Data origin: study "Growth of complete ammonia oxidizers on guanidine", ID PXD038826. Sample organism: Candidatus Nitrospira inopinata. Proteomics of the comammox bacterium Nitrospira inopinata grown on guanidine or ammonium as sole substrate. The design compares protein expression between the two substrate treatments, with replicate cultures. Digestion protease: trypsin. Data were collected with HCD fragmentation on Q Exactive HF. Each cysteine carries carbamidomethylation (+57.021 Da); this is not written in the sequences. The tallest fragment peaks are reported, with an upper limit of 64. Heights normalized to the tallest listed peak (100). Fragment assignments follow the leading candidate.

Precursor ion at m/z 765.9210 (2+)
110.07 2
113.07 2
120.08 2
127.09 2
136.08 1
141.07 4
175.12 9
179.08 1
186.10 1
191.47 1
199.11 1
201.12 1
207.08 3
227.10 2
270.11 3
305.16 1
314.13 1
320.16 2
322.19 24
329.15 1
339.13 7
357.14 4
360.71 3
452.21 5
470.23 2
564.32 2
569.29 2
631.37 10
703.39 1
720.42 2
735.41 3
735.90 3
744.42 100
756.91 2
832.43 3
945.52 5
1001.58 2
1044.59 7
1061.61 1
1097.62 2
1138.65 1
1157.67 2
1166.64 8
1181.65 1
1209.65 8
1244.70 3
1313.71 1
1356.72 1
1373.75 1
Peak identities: 113.07 is a1, 120.08 is imm F, 141.07 is b1, 175.12 is y1, 201.12 is internal SI, 270.11 is b2, 305.16 is y2-NH3, 322.19 is y2, 329.15 is a3, 339.13 is b3-H2O, 357.14 is b3, 452.21 is b4-H2O, 470.23 is b4, 564.32 is y4, 569.29 is b5, 631.37 is y10^2, 703.39 is y5-NH3, 720.42 is y5, 756.91 is precursor-H2O^2, 832.43 is y6-NH3, 945.52 is y7-NH3, 1044.59 is y8-NH3, 1061.61 is y8, 1157.67 is y9-NH3, 1181.65 is a10, 1209.65 is b10, 1244.70 is y10-NH3, 1356.72 is b11, 1373.75 is y11-NH3
Best hit: (carb)-PESIVIERLEFR - very likely
Modifications: carbamylation on the N-terminus
Calculated mass: 1529.8202 Da
Error: +4.7 ppm
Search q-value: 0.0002
Protein match: dihydroneopterin aldolase (NITINOP_2001, A0A0S4KUJ3)
Protein positions: 2-13
Residues whose order the peaks leave open: I6-E7, L9-E10